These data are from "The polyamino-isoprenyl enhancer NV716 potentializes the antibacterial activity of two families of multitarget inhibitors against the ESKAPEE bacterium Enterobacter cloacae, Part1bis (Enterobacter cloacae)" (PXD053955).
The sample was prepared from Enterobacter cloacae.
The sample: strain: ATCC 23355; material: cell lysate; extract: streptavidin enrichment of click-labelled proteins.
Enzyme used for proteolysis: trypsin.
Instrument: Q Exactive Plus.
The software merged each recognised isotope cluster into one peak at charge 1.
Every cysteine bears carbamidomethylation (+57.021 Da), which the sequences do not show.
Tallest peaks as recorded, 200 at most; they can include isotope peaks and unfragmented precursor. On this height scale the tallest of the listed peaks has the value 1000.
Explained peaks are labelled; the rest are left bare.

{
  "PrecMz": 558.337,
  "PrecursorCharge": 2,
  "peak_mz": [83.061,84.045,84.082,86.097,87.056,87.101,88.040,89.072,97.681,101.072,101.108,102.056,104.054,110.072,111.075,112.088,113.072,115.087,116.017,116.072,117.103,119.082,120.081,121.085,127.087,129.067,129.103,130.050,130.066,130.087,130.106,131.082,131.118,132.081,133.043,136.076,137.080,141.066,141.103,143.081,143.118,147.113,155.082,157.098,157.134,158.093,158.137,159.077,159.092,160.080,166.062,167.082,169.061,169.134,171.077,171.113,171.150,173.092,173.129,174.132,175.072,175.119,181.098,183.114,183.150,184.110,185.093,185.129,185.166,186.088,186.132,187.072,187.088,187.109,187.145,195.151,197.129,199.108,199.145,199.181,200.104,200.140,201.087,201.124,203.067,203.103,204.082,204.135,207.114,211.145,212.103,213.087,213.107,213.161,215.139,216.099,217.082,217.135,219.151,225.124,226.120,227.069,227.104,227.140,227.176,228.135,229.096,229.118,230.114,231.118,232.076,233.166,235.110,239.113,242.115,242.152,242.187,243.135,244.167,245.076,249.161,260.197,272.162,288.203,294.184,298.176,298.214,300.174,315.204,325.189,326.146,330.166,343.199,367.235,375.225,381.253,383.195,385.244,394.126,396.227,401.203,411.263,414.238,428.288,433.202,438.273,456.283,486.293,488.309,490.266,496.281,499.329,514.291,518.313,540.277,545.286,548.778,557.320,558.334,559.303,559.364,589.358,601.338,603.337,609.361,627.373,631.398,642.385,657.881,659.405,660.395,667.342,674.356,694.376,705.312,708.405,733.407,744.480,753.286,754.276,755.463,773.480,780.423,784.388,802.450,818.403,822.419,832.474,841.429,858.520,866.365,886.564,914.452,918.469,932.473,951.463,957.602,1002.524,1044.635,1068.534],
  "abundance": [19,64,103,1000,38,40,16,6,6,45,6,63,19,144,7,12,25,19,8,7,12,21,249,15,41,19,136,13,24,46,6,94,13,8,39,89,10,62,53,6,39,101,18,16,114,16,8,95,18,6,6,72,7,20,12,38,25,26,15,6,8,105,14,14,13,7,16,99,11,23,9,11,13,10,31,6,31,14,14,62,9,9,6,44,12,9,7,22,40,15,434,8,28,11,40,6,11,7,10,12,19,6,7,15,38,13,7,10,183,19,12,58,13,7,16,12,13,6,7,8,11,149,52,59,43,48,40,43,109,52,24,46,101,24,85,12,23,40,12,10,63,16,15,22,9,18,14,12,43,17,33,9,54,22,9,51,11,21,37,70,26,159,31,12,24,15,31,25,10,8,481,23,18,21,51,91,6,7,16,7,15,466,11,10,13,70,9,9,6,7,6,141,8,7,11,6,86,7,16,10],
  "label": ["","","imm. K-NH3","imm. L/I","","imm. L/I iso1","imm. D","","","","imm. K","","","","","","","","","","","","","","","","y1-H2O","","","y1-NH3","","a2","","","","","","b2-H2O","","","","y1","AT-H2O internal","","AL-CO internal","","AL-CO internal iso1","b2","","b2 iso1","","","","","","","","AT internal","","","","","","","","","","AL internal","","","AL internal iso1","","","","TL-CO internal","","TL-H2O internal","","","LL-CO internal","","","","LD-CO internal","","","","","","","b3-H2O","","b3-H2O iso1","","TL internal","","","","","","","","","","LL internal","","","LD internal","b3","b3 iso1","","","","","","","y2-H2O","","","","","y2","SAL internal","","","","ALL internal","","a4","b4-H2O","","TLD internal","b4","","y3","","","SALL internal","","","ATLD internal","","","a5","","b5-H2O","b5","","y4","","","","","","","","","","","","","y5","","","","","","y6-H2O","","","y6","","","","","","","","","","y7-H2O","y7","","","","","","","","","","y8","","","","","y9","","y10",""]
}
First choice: ASALLATLDLK, probability 99%
PTMs: none
Elemental formula: C50H90N12O16
Calculated monoisotopic mass: 1114.6598 Da
Intensity explained: 61%
Source protein: Sigma factor-binding protein Crl (crl, A0A330G2U6)
Location: 107-117
Taxon: Enterobacter cloacae
Observed mass: 1114.659 Da
Order not fixed by the main ion series: none